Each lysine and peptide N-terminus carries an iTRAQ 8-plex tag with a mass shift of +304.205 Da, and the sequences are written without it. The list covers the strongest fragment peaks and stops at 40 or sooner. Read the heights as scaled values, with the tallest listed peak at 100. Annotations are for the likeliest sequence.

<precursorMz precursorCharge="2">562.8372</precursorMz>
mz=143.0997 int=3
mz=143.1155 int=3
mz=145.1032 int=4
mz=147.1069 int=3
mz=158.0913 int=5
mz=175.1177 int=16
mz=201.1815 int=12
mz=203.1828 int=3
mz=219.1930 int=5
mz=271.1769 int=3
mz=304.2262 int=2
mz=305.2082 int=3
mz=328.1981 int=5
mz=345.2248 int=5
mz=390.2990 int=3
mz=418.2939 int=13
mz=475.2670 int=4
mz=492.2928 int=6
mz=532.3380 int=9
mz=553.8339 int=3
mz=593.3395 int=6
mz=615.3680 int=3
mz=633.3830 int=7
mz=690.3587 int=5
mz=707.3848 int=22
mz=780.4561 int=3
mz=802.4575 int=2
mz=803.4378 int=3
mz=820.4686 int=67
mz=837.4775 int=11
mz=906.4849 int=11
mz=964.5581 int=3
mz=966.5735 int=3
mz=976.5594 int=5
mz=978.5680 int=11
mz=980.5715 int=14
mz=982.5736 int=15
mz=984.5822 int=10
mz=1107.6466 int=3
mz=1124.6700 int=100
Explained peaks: y1-NH3 158.0913 | y1 175.1177 | y2-NH3 271.1769 | y3-NH3 328.1981 | y3 345.2248 | a1 390.2990 | b1 418.2939 | y4-NH3 475.2670 | y4 492.2928 | b2 532.3380 | prec-H2O++ 553.8339 | y5 593.3395 | b3-H2O 615.3680 | b3 633.3830 | y6-NH3 690.3587 | y6 707.3848 | b4 780.4561 | b5 837.4775 | prec 1124.6700
Matches:
  LNTFGLR (confidence 99%)
PTMs: only the fixed ones
Calculated monoisotopic mass: 1123.6656 Da
Precursor error: -5.2 ppm
Bond coverage: 6 of 6
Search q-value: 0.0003
Source protein: Protein-export membrane protein SecD (secD, A0A097QSE2)
Protein's organism: Thermococcus eurythermalis
Observed mass: 1123.660 Da
Stretches of unproven order: none

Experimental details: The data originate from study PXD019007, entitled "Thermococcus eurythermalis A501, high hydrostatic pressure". Taxonomy: Thermococcus eurythermalis. The sample: strain: A501; material: cells; medium: Thermococcales rich medium; genome: CP008887-CP008888. Proteins were digested with trypsin. Data were collected on TripleTOF 5600.